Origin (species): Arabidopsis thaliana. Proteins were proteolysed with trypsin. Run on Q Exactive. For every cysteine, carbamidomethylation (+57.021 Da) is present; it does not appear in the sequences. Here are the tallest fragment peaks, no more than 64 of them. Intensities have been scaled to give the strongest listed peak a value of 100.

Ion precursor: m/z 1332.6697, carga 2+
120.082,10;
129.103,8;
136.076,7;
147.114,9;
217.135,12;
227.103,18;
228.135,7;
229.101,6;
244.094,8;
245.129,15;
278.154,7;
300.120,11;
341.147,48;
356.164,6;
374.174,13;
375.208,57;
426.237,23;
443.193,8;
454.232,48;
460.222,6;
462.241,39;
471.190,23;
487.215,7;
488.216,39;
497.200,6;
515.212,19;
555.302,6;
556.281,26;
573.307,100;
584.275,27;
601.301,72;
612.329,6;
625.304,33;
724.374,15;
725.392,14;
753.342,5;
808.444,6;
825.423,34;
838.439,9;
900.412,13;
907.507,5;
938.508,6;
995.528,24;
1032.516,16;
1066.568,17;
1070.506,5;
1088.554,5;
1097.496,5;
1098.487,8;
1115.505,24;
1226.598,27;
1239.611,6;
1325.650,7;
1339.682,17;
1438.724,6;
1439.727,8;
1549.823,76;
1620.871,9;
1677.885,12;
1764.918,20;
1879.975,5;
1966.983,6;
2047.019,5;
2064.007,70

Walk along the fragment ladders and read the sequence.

With a charge of 2+, the precursor at m/z 1332.6697 amounts to 2663.325 Da as a neutral molecule.

In the y series, reading runs from the C-terminus and begins at water plus a proton (19.018):
y1 147.114: +128.096 = K
y2 278.154: +131.040 = M
y3 375.208: +97.054 = P
y4 462.241: +87.033 = S
y5 625.304: +163.063 = Y
y6 724.374: +99.070 = V
y7 825.423: +101.049 = T
y8 938.508: +113.085 = L/I
y9 995.528: +57.020 = G
y10 1066.568: +71.040 = A
y11 1226.598: +160.030 = C(+57.02)
y12 1339.682: +113.084 = L/I
y14 1549.823: +210.141 = a gap, perhaps L/I + P
y15 1620.871: +71.048 = A
y16 1677.885: +57.014 = G
y17 1764.918: +87.033 = S
y19 1966.983: +202.065 = a gap, perhaps A + M, or D + S
Interval from the last y ion to the full peptide (MH+): 697.35 = a gap of unknown composition

b series read N-terminus first; origin at a proton (1.007):
b2 245.129: +244.122 = a gap, perhaps F + P, or L/I + M
b3 374.174: +129.045 = E
b4 488.216: +114.042 = N
b5 601.301: +113.085 = L/I
b ion 900.412: +299.111 = a gap of unknown composition
b ion 1115.505: +215.093 = a gap, perhaps N + T, or Q + S
b ion 1325.650: +210.145 = a gap, perhaps L/I + P
b ion 1438.724: +113.074 = L/I

Joining the ladders at b 601.301 and y 1966.983: 97.06 = P

That gives (244.122 Da)ENLP(202.065 Da)SGA(210.145 Da)LCAGLTVYSPMK; these steps do not settle the rest. Leu and Ile weigh the same, so both are written L.

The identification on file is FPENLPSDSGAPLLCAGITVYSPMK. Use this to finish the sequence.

244.122 = FP (calculated 244.121)
202.065 = SD (calculated 202.059)
210.145 = PL (calculated 210.137)
The peptide's calculated mass is 2663.298 Da.

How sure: probable
Ion assignments: 573.307 (a5), 1549.823 (y14), 601.301 (b5), 2064.007 (y20), 375.208 (y3), 454.232 (internal-PENL), 341.147 (internal-PEN), 462.241 (y4), 488.216 (b4), 825.423 (y7), 625.304 (y5), 1226.598 (y11), 584.275 (b5-NH3), 995.528 (y9), 1115.505 (b11), 471.190 (b4-NH3), 1764.918 (y17), 515.212 (internal-PSDSGA), 227.103 (internal-PE), 1066.568 (y10), 1339.682 (y12), 1032.516 (y20++), 245.129 (b2), 724.374 (y6), 374.174 (b3), 900.412 (b8), 217.135 (a2), 1677.885 (y16), 300.120 (internal-PSD), 120.082 (immonium F), 147.114 (y1), 1620.871 (y15), 1098.487 (b11-NH3), 1439.727 (b14 13C), 129.103 (y1-H2O), 244.094 (internal-EN), 1325.650 (b13), 278.154 (y2), 136.076 (immonium Y), 228.135 (internal-NL), 1438.724 (b14), 460.222 (a4), 1966.983 (y19), 356.164 (b3-H2O), 938.508 (y8), 229.101 (internal-PM), 555.302 (internal-PLLCA), 1097.496 (b11-H2O), 2047.019 (y20-NH3)